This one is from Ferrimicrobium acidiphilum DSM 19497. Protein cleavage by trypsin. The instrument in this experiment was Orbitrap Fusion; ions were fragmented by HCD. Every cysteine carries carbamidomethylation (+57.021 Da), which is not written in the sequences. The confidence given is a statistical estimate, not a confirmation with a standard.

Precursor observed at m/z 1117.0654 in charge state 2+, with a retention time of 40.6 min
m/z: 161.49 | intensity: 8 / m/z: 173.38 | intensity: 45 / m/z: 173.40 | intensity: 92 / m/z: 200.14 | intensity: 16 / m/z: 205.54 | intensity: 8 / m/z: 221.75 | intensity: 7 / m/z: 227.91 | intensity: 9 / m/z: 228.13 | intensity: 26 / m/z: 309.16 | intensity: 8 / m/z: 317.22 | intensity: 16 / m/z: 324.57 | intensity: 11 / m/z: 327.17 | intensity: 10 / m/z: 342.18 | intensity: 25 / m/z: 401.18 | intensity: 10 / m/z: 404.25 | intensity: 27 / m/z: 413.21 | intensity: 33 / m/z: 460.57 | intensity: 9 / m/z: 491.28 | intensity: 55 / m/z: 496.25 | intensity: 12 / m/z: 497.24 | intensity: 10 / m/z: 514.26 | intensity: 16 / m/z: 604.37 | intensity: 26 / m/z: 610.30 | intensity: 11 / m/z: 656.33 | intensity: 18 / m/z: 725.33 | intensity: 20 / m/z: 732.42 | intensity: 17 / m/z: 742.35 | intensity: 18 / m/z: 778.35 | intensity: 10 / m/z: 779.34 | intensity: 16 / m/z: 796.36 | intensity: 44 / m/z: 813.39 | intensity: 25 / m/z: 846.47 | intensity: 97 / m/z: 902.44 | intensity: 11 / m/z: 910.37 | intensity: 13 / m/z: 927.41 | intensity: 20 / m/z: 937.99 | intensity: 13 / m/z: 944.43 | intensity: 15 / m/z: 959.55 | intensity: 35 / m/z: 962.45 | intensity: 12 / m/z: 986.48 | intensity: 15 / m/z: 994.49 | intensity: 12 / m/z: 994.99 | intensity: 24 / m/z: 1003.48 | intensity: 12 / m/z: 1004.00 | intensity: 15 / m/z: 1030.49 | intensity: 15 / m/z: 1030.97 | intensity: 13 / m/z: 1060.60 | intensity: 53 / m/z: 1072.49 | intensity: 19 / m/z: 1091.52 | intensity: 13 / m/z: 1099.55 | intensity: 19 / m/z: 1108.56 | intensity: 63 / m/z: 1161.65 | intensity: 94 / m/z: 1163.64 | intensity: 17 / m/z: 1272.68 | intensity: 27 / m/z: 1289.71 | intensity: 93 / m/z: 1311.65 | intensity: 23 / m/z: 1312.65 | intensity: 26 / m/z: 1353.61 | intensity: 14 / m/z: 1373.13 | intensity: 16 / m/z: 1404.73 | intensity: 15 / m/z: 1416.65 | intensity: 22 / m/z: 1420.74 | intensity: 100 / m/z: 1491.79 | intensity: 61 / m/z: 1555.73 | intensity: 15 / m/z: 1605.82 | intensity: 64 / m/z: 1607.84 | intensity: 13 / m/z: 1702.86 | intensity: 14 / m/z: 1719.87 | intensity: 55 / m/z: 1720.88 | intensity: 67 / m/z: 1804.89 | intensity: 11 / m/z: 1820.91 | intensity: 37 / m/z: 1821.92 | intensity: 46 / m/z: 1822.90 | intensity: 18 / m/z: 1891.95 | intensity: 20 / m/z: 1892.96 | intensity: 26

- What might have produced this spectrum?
  NLNATNNAMQTTINQLSSGLK
Confidence: near certain
Also possible: none

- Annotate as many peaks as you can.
  1420.74 = y13; 846.47 = y8; 1161.65 = y11; 1289.71 = y12; 1720.88 = y16 13C; 1605.82 = y15; 1108.56 = prec-NH3++; 1491.79 = y14; 491.28 = y5; 1719.87 = y16; 1060.60 = y10; 1821.92 = y17 13C; 796.36 = b8-NH3; 1820.91 = y17; 959.55 = y9; 413.21 = b4; 1272.68 = y12-NH3; 404.25 = y4; 604.37 = y6; 228.13 = b2; 1892.96 = y18 13C; 342.18 = b3; 813.39 = b8; 994.99 = y19-NH3++; 1891.95 = y18; 927.41 = b9-NH3; 725.33 = b7-NH3; 1072.49 = b10; 742.35 = b7; 732.42 = y7; 200.14 = a2; 317.22 = y3; 514.26 = b5; 944.43 = b9; 1702.86 = y16-NH3; 496.25 = b5-H2O; 994.49 = y19-H2O++; 610.30 = b6-H2O; 902.44 = y17-NH3++; 497.24 = b5-NH3; 401.18 = int(NATN)